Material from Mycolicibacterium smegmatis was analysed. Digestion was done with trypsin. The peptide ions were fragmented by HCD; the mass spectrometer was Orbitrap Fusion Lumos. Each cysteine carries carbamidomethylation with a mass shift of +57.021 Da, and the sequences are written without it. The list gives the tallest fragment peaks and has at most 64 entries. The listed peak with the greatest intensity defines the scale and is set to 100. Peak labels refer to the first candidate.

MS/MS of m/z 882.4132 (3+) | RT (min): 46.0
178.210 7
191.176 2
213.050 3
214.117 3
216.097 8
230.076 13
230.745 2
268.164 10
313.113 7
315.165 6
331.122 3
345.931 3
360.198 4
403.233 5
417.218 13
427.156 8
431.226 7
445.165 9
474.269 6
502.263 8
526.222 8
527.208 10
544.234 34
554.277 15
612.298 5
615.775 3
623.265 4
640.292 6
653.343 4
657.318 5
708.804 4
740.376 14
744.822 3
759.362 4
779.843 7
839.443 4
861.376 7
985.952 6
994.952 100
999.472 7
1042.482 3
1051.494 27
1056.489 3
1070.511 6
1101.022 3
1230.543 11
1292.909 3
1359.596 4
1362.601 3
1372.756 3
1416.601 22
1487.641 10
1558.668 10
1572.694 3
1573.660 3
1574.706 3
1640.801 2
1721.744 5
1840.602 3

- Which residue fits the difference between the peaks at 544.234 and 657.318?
  The spacing comes out at 113.084. That corresponds to leucine or isoleucine (L/I), residue mass 113.084.

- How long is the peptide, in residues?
  It has 25 residues.

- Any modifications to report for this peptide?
  No, there is none to report.

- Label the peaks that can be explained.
  m/z 213.050: b2-17
m/z 214.117: NV internal
m/z 216.097: NT internal
m/z 230.076: b2
m/z 268.164: IPG internal
m/z 313.113: b3-18
m/z 315.165: TNV internal
m/z 331.122: b3
m/z 360.198: y3
m/z 417.218: y4
m/z 427.156: b4-18
m/z 431.226: PGLY internal
m/z 445.165: b4
m/z 502.263: PGLYA internal
m/z 526.222: b5-18
m/z 527.208: b5-17
m/z 544.234: b5
m/z 554.277: y5
m/z 615.775: y11^2+
m/z 640.292: b6-17
m/z 653.343: y6
m/z 657.318: b6
m/z 708.804: y13^2+
m/z 740.376: y7
m/z 779.843: y15^2+
m/z 839.443: y8
m/z 861.376: y16^2+
m/z 985.952: y19-18^2+
m/z 994.952: y19^2+
m/z 999.472: y9
m/z 1042.482: y20-18^2+
m/z 1051.494: y20^2+
m/z 1070.511: y10
m/z 1101.022: y21^2+
m/z 1230.543: y11
m/z 1416.601: y13
m/z 1487.641: y14
m/z 1558.668: y15
m/z 1721.744: y16

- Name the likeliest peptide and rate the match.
  DNTNVIPGLYAAGECACVSVHGANR (confidence 99%)

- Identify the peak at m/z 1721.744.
  You are looking at y16 at m/z 1721.744, which corresponds to the last 16 residues (YAAGECACVSVHGANR), charge 1+.

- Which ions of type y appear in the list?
  y3, y4, y5, y6, y7, y8, y9, y10, y11, y13, y14, y15, y16, y19, y20 and y21.

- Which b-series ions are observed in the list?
  b2, b3, b4, b5 and b6.

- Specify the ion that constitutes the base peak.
  mz=994.952; ion=y19^2+; description=the last 19 residues (PGLYAAGECACVSVHGANR), charge 2+